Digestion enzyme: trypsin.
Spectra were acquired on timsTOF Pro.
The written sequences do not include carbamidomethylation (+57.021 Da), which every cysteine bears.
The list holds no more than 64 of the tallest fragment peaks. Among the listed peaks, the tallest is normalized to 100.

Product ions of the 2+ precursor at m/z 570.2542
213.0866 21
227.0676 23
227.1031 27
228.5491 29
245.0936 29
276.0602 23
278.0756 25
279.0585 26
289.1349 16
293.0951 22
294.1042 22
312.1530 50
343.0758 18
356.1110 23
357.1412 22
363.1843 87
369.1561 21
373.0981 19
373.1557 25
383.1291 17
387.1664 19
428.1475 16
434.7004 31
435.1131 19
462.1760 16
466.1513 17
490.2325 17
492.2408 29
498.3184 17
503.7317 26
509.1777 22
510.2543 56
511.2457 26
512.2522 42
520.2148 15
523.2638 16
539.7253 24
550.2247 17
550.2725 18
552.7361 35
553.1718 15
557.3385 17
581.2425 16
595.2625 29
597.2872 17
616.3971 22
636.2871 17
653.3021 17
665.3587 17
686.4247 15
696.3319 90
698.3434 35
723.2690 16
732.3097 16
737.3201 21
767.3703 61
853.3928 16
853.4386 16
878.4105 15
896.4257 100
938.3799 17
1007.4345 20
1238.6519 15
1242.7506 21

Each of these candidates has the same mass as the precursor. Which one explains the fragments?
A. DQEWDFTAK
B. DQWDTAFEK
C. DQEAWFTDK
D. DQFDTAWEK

Answer: C, DQEAWFTDK.

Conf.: confident, 99%
Marked peaks: y3 at 363.1843, y4 at 510.2543, y5 at 696.3319, y6 at 767.3703, y4-H2O at 492.2408, y7-H2O at 878.4105, y8-NH3 at 1007.4345, y8-H2O²⁺ at 503.7317, b2-NH3 at 227.0676, b3-NH3 at 356.1110, int(EAW-H2O) at 369.1561, int(EAW) at 387.1664, int(WFTD) at 550.2247